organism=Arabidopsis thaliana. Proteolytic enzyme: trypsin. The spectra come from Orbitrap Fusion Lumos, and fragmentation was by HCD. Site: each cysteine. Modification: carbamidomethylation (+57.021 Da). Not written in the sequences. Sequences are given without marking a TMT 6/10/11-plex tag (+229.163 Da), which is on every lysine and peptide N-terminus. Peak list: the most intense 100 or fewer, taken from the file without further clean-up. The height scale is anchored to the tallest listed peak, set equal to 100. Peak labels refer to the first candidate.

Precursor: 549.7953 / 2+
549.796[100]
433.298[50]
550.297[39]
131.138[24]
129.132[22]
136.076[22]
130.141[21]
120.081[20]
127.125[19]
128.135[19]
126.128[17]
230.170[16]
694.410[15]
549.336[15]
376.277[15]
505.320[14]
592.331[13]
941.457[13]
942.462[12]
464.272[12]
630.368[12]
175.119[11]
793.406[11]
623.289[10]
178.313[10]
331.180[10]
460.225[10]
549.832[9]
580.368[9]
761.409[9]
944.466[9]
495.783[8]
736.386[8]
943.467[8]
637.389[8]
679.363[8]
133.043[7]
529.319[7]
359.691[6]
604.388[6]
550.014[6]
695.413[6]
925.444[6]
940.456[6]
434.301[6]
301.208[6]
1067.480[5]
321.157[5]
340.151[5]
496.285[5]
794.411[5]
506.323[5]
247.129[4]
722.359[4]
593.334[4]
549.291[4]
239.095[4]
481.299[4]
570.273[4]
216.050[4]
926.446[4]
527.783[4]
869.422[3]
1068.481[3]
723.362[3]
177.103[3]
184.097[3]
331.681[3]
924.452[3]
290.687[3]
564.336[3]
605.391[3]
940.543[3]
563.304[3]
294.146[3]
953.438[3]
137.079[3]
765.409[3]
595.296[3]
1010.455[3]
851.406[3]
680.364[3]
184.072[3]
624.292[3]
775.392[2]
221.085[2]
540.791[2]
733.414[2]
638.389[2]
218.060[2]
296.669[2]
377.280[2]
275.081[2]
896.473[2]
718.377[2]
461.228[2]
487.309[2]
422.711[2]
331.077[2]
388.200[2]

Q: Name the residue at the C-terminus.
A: Arginine [R].

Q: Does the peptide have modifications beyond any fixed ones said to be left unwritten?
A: Modifications to report: none.

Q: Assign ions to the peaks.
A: 126.13 = reporter, 127.13 = reporter, 128.14 = reporter, 129.13 = reporter, 130.14 = reporter, 131.14 = reporter, 136.08 = imm. Y, 137.08 = imm. Y iso1, 175.12 = y1, 230.17 = cleaved tag, 321.16 = y2-NH3, 529.32 = b3, 540.79 = precursor-H2O++, 549.80 = precursor++, 550.30 = precursor++ iso1, 570.27 = y4, 630.37 = b4, 733.41 = a5, 761.41 = b5

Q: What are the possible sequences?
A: GIETMYR (99%)
Looks chimeric with: AYQSGGCGGFGK [z=3] - 376.28 = y1, 433.30 = y2, 464.27 = b2, 580.37 = y3, 592.33 = b3, 637.39 = y4, 679.36 = b4, 694.41 = y5, 736.39 = b5, 793.41 = b6, 953.44 = b7, 1010.46 = b8, 1067.48 = b9